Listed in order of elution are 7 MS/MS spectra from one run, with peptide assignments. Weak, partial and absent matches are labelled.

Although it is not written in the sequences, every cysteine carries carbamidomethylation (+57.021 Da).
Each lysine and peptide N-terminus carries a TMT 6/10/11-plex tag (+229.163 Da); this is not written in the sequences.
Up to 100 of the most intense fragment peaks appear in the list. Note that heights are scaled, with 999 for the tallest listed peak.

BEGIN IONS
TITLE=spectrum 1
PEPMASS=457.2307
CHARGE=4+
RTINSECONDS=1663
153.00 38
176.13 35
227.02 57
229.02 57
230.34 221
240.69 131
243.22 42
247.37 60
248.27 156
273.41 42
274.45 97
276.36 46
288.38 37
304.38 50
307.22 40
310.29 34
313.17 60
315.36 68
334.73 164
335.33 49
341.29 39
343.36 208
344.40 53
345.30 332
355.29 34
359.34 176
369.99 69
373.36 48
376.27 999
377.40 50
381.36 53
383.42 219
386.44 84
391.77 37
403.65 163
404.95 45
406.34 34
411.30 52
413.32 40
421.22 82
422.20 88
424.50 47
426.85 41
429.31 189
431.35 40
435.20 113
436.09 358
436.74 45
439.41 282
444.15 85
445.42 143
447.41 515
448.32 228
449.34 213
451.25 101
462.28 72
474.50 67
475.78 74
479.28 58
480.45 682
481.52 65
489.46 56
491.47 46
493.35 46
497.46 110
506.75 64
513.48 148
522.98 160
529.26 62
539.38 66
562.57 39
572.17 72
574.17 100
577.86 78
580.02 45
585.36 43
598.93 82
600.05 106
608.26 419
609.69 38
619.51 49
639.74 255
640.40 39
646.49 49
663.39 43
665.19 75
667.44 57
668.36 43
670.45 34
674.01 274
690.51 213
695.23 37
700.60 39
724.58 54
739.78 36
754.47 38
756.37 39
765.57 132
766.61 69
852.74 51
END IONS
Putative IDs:
1. IHMGNCAENTAK with a sodium ion in place of a proton (+21.982 Da) (unlocalised): good
Fragment matches: [(240.69, "b2^2+"), (315.36, "a1"), (334.73, "b4^2+"), (343.36, "b1"), (359.34, "y1-NH3"), (376.27, "y1"), (377.40, "y1 13C"), (429.31, "y2-H2O"), (447.41, "y2"), (480.45, "b2"), (481.52, "b2 13C"), (522.98, "y7^2+"), (608.26, "y9^2+"), (639.74, "b9^2+"), (674.01, "y10^2+"), (690.51, "b10^2+"), (765.57, "b5-NH3"), (766.61, "b5-NH3 13C")]

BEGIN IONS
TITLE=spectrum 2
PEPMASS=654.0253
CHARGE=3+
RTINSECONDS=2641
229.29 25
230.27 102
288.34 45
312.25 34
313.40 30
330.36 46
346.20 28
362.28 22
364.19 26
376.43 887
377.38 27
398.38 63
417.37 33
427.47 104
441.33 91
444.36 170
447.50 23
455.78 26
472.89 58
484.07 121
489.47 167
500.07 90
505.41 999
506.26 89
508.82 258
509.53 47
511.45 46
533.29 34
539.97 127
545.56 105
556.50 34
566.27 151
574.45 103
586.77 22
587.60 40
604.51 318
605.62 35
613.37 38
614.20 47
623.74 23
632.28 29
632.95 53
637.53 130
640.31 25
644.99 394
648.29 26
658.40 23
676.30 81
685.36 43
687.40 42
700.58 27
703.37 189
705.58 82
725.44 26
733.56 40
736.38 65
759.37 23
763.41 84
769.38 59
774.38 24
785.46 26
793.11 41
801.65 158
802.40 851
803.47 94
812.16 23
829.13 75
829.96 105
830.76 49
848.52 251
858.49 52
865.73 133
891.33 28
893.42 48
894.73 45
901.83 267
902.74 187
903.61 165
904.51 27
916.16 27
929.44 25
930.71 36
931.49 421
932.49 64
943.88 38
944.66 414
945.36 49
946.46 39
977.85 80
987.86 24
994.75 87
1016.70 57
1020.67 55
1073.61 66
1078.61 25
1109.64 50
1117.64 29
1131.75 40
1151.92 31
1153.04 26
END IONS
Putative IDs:
1. KLEDECSELK with a sodium ion in place of a proton (+21.982 Da) (unlocalised): good
Fragment matches: [(376.43, "y1"), (377.38, "y1 13C"), (444.36, "y5^2+"), (489.47, "y2"), (500.07, "y6-H2O^2+"), (508.82, "y6^2+"), (566.27, "y7^2+"), (587.60, "b1"), (700.58, "b2"), (801.65, "a3"), (944.66, "b4"), (1016.70, "y6"), (1073.61, "b5"), (1131.75, "y7")]

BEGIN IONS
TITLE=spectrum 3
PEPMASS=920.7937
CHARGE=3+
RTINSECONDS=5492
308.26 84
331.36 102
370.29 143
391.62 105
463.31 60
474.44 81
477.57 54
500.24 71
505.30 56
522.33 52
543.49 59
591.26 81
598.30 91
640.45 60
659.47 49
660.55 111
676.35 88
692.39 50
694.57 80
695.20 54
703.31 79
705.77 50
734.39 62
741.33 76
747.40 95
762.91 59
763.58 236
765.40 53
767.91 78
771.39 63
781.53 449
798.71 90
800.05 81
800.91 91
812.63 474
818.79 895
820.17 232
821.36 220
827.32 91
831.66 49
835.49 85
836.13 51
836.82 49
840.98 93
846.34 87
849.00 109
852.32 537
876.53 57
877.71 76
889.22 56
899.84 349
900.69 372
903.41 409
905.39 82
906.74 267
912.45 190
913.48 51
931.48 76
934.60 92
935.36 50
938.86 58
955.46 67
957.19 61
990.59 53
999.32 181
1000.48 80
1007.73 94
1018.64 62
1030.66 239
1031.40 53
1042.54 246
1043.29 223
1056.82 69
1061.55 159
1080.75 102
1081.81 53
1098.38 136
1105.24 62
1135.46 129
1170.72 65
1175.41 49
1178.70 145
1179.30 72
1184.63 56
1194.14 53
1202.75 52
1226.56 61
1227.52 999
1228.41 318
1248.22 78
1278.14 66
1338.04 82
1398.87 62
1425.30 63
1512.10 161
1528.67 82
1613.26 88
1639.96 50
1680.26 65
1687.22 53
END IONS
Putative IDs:
1. CVKGVCVCRAGFSGPDCSQR via the M+2 peak: tentative
Fragment matches: [(591.26, "y11^2+"), (798.71, "y14^2+"), (846.34, "b3"), (903.41, "b4"), (957.19, "y17^2+"), (999.32, "b14^2+"), (1105.24, "b16^2+"), (1135.46, "y18^2+")]

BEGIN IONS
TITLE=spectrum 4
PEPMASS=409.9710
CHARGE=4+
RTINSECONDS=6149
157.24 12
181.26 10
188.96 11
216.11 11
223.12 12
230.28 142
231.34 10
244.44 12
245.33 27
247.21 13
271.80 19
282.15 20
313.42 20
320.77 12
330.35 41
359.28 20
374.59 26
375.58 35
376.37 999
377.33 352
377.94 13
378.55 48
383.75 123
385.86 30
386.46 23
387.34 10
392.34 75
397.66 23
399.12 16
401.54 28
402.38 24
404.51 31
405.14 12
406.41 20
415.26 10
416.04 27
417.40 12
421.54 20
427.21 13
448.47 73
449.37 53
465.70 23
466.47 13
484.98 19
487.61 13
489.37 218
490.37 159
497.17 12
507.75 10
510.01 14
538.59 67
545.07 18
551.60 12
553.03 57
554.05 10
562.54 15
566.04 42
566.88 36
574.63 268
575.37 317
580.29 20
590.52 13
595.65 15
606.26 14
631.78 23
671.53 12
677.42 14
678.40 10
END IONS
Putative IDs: unidentified

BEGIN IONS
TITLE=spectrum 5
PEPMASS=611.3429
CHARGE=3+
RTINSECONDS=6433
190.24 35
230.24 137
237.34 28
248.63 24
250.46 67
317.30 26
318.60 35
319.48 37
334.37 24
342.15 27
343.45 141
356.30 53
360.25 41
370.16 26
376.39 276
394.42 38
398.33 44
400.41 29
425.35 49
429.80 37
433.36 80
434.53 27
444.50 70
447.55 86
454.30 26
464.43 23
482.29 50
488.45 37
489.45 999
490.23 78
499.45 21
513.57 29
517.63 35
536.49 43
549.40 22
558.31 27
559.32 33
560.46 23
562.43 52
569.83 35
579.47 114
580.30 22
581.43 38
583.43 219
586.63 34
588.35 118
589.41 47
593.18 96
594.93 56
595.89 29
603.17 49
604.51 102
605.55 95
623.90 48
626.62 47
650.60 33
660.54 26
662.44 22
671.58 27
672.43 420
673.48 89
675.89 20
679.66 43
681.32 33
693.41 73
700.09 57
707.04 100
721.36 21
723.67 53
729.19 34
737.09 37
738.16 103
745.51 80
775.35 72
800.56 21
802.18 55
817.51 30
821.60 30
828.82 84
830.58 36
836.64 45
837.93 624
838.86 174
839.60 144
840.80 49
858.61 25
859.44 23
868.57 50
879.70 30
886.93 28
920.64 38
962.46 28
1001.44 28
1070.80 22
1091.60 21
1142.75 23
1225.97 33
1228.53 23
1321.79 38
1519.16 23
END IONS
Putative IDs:
1. LTYTQQLEDLK with a sodium ion in place of a proton (+21.982 Da) (unlocalised): good
Fragment matches: [(343.45, "b1"), (376.39, "y1"), (444.50, "b2"), (489.45, "y2"), (579.47, "a3"), (604.51, "y3"), (672.43, "b9^2+"), (745.51, "y10^2+"), (836.64, "b5"), (868.57, "y5")]

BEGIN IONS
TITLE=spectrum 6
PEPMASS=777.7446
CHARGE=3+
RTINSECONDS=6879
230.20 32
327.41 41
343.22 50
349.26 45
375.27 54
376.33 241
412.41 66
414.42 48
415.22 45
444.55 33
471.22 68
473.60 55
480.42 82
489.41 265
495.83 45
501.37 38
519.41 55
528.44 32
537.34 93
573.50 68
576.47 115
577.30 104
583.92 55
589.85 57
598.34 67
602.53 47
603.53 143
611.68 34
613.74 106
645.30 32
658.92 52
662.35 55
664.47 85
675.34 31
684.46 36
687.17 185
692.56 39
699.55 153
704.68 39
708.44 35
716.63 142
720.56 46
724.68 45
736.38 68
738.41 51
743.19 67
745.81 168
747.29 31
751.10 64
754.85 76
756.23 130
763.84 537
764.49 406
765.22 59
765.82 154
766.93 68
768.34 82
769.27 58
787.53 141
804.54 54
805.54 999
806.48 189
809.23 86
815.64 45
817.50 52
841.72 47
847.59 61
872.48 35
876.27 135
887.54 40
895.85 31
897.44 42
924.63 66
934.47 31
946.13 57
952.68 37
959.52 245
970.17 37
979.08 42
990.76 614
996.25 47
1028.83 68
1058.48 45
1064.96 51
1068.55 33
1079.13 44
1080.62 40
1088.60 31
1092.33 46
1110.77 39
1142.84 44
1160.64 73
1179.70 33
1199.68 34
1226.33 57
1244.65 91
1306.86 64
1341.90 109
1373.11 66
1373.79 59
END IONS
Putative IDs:
1. LPYTTPGPPSTPW[Dioxidation]VSNVTR: good
Calculated monoisotopic mass: 2330.2110 Da
Explained intensity: 38%
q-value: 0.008
Fragment matches: [(412.41, "a2"), (480.42, "b7^2+"), (489.41, "y4"), (537.34, "y9-H2O^2+"), (576.47, "y5"), (603.53, "b3"), (687.17, "y12^2+"), (704.68, "b4"), (763.84, "y14^2+"), (787.53, "b5-H2O"), (805.54, "b5"), (806.48, "b5 13C"), (990.76, "y8"), (1341.90, "b11")]

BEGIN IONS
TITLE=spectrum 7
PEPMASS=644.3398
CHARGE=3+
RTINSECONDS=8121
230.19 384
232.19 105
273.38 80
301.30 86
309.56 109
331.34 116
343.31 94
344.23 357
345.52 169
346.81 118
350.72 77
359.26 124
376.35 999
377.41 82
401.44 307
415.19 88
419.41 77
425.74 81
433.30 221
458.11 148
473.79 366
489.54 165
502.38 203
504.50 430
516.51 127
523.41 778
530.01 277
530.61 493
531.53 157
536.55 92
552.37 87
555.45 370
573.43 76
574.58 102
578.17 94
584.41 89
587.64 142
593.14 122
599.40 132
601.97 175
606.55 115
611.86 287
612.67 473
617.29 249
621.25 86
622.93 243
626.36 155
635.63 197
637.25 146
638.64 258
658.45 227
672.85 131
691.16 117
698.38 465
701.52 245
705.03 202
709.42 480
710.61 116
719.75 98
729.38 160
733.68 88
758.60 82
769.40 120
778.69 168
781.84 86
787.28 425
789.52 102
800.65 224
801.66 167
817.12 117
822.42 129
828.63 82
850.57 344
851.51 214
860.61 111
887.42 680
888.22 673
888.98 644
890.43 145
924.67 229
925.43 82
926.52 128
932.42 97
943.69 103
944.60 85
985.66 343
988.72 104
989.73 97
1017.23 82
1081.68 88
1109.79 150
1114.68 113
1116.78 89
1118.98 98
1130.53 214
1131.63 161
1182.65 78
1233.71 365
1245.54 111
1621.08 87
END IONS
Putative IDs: unknown

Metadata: organism=Mus musculus. Sample conditions: strain: Diversity Outbred; material: heart; mixed in run: 10 mice of ages 6, 12 and 18 months, both sexes. Peptides were produced with trypsin as the protease. Spectra from Orbitrap Fusion, fragmentation method CID. Low-resolution MS/MS; allow 0.5 m/z on fragment masses.